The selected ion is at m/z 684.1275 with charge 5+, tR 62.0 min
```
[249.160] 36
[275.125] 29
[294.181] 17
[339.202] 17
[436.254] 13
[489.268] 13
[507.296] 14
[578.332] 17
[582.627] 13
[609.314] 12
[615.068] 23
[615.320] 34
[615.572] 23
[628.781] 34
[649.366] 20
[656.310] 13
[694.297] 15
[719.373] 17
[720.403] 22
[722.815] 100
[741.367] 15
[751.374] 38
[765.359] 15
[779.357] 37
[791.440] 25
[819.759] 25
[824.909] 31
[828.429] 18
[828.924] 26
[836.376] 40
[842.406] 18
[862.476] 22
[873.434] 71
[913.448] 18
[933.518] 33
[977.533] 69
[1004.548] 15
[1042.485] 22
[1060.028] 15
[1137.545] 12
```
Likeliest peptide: HHEMPNREPAGMGLNPFGDSTHAAAAAAAAAAFK, probability 0.99
Calculated monoisotopic mass: 3415.5939 Da
Intensity explained: 58%
Bonds covered: 18 of 33
Species: Homo sapiens
Neutral mass: 3415.601 Da
Order taken from the database: E3-G11, G18-H22, F33-K34
Peak identities:
| m/z | ion |
|---|---|
| 275.13 | b2 |
| 294.18 | y2 |
| 436.25 | y4 |
| 507.30 | y5 |
| 578.33 | y6 |
| 582.63 | y19+++ |
| 628.78 | b11++ |
| 649.37 | y7 |
| 694.30 | b12++ |
| 720.40 | y8 |
| 722.82 | b13++ |
| 751.37 | y17++ |
| 779.36 | b14++ |
| 791.44 | y9 |
| 824.91 | y18++ |
| 836.38 | b15++ |
| 862.48 | y10 |
| 873.43 | y19++ |
| 933.52 | y11 |
| 1004.55 | y12 |

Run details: organism=Homo sapiens. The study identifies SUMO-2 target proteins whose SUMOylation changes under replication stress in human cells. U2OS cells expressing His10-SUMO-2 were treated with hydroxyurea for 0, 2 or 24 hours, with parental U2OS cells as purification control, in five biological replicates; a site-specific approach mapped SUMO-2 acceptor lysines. Experimental condition: strain: U2OS; treatment: hydroxyurea; time: 24 h; extract: His10-SUMO-2 conjugate purification (denaturing). Protease used: trypsin. Fragmentation technique: HCD.